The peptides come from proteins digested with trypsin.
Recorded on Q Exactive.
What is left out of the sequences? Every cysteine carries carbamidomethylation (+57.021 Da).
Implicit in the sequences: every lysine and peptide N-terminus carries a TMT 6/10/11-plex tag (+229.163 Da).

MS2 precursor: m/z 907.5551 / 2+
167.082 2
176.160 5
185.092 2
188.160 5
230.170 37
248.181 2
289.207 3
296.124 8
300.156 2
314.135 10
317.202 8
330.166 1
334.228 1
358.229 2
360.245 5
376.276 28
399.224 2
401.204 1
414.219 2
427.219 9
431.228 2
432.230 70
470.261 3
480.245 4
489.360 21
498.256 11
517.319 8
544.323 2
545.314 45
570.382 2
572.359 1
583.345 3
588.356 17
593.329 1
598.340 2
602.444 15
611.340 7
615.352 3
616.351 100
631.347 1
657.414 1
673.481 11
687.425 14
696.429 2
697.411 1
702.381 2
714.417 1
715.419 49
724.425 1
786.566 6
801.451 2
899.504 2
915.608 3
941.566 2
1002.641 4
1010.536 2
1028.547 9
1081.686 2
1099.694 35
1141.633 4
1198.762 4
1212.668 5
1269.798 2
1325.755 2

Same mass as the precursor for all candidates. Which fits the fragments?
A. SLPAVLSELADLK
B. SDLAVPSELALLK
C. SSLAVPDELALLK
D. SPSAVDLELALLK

Pick B, SDLAVPSELALLK. A count of matched b and y ions gives 4 for A, 20 for B, 15 for C and 14 for D.

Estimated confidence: 0.99
Matched peaks:
167.082 → internal PS-H2O
185.092 → internal PS
230.170 → tag ion
289.207 → a1+
296.124 → internal PSE-H2O
300.156 → internal DLA
314.135 → internal PSE
317.202 → b1+
330.166 → internal SEL
376.276 → y1+
399.224 → internal DLAV
401.204 → internal SELA
414.219 → b2-H2O+
427.219 → internal PSEL
432.230 → b2+
489.360 → y2+
498.256 → internal PSELA
517.319 → a3+
545.314 → b3+
588.356 → a4+
598.340 → b4-H2O+
602.444 → y3+
611.340 → internal PSELAL
616.351 → b4+
673.481 → y4+
687.425 → a5+
697.411 → b5-H2O+
715.419 → b5+
786.566 → y5+
899.504 → b7+
915.608 → y6+
1002.641 → y7+
1010.536 → b8-H2O+
1028.547 → b8+
1081.686 → y8-H2O+
1099.694 → y8+
1141.633 → b9+
1198.762 → y9+
1212.668 → b10+
1269.798 → y10+
1325.755 → b11+